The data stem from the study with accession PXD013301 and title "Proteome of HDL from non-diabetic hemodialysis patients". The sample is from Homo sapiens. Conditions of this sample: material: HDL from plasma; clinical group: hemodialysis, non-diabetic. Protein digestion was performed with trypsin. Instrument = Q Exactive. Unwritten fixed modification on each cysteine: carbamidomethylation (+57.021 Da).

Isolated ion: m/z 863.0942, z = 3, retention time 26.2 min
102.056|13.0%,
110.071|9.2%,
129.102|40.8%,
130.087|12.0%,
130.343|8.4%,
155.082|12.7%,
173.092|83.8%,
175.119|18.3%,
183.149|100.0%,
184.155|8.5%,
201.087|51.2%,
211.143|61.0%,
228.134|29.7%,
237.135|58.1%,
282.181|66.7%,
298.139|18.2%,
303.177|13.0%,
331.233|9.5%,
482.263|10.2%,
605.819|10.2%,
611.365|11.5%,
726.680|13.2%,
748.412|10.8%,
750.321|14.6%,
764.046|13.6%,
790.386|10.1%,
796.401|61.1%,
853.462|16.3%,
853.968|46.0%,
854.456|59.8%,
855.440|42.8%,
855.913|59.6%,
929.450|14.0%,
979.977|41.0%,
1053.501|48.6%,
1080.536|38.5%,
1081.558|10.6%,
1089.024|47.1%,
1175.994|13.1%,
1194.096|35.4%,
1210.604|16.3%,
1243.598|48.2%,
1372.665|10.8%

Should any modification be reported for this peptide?
No reportable modification.

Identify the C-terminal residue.
Arginine [R].

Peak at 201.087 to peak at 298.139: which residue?
The peaks are 97.052 apart, matching proline (P) with residue mass 97.053.

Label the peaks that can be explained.
a2 173.092; internal PLA 282.181; y21+++ 796.401; y15++ 855.913; b2 201.087; y18++ 1053.501; y19++ 1089.024; y17++ 979.977; y10 1080.536; y21++ 1194.096; y1 175.119; b3 298.139; y16++ 929.450; y20+++ 764.046; imm E 102.056; y5 611.365; y6 748.412; b5 482.263; imm H 110.071

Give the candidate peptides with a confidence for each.
#1 AEPLAFTFSHDYKGSTSHHLVSR: 99%